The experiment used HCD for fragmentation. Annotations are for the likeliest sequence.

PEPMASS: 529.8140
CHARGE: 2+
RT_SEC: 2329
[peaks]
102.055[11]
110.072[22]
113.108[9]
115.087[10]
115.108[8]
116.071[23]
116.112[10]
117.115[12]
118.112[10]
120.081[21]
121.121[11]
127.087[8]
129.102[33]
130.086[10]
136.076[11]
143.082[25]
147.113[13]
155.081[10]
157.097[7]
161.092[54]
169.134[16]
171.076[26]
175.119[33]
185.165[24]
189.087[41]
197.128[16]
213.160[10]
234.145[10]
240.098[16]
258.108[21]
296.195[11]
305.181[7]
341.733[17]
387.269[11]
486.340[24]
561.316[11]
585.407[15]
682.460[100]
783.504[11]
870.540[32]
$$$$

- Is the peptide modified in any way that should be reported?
  Negative.

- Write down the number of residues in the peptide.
  It contains 10 residues.

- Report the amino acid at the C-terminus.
  Residue: arginine (R).

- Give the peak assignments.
  - y1 +R, 175.119
- y3 +LV, 387.269
- y4 +V, 486.340
- y5 +V, 585.407
- y6 +P, 682.460
- y6++, 341.733
- y7 +T, 783.504
- y8 +S, 870.540
- b2 +TS, 189.087
- b2-H2O, 171.076
- b3-H2O, 258.108
- a2, 161.092
- internal PV-CO, 169.134
- internal VL-CO, 185.165
- internal PV, 197.128
- internal VL, 213.160
- internal PVV, 296.195

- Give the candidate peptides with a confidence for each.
  1. TSSTPVVLVR: 0.99

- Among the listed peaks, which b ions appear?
  b2.